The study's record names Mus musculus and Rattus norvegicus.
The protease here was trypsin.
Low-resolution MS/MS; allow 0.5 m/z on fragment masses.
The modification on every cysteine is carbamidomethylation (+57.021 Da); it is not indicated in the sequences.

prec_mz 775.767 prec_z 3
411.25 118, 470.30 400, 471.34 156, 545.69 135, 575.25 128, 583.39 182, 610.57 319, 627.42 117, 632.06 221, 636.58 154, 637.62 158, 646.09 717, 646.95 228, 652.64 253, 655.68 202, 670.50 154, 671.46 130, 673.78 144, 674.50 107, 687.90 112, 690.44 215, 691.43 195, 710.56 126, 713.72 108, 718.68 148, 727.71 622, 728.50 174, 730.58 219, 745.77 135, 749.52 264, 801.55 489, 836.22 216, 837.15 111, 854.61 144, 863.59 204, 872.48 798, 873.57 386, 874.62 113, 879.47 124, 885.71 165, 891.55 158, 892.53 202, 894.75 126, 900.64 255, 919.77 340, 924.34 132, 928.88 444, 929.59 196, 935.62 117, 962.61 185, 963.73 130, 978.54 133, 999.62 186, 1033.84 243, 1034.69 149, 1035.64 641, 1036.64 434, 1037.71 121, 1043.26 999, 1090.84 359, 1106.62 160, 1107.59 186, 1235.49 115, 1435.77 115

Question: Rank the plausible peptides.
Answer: LKSQVVHVAQEAYDSSLPLIK [99%]

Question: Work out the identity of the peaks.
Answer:
470.30,y4
583.39,y5
670.50,y6
872.48,y8
1035.64,y9
836.22,y15(2+)
885.71,y16(2+)
891.55,b8
962.61,b9
610.57,b11(2+)
646.09,b12(2+)
727.71,b13(2+)
928.88,b17(2+)
854.61,y8-18
919.77,b17-18(2+)
1033.84,b19(2+) or y19-18(2+)
1106.62,y10 or y20(2+)
471.34,y4 M+1
873.57,y8 M+1
963.73,b9 M+1
1036.64,y9 M+1

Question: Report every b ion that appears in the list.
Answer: b8, b9, b11, b12, b13 and b17.

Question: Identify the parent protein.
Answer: Serine/threonine-protein kinase MRCK beta (Cdc42bpb, Q7TT50, Mus musculus), residues 1222 to 1242.

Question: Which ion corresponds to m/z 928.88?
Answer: Ion b17(2+) is the peak at m/z 928.88: the first 17 residues (LKSQVVHVAQEAYDSSL), charge 2+.